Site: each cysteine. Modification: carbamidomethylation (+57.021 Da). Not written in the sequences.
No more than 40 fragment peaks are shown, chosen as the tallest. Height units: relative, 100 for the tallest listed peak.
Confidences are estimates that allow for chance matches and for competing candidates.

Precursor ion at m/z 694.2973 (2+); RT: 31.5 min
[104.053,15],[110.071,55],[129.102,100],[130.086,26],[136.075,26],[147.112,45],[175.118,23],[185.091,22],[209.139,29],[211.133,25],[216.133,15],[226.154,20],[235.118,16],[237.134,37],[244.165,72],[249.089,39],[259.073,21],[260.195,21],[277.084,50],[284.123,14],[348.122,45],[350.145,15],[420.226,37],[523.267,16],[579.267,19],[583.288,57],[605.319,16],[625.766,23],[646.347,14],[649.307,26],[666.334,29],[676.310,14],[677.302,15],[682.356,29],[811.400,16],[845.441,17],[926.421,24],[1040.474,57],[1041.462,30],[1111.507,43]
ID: M[Oxidation]EANDEVYCLK (confident, 99%)
Modified residues: oxidation on M1 | Mass error: +0.4 ppm | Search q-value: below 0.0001 | Order not fixed by the main ion series: M1-E2
Peak assignments:
  147.112 y1
  260.195 y2
  420.226 y3
  583.288 y4
  682.356 y5
  811.400 y6
  926.421 y7
  1040.474 y8
  1111.507 y9
  277.084 b2
  348.122 b3
  129.102 y1-H2O
  130.086 y1-NH3
  259.073 b2-H2O
  284.123 b3-CH4SO
  249.089 a2
  104.053 Imm-M
  136.075 Imm-Y

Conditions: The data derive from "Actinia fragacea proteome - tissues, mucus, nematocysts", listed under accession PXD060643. The sample comes from Actinia fragacea. Sample conditions: material: nematocysts; extract: SDT buffer protein extract, trypsin digest. Digestion: trypsin. Acquired on Q Exactive HF.